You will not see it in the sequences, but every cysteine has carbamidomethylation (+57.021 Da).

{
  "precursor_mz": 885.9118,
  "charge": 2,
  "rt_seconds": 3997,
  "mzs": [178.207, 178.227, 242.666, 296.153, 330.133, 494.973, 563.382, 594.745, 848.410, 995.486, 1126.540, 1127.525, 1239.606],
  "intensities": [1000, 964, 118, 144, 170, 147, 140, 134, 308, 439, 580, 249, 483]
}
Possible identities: {"VDDAMLMFDK[GG]TTNR": "very likely"}
Calculated mass: 1769.8077 Da | Error: +0.8 ppm | Bonds covered: 5 of 13 | Taxon: Homo sapiens | Order not fixed by the main ion series: V1-D3, A4-M5, D9-R14
Peak assignments:
848.410,y6
995.486,y7 +F
1126.540,y8 +M
1239.606,y9 +L
330.133,b3 +VDD

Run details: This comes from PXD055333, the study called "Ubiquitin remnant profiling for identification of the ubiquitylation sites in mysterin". This one is from Homo sapiens. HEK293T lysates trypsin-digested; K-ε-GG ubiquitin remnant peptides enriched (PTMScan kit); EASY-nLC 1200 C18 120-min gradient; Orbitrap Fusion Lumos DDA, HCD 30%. Experimental condition: strain: HEK293T; material: cells; genotype: mysterin RING finger mutant (H4014N) overexpression; extract: K-ε-GG ubiquitin remnant peptide enrichment. Proteins were proteolysed with trypsin. Data were collected with HCD fragmentation on Orbitrap Fusion Lumos.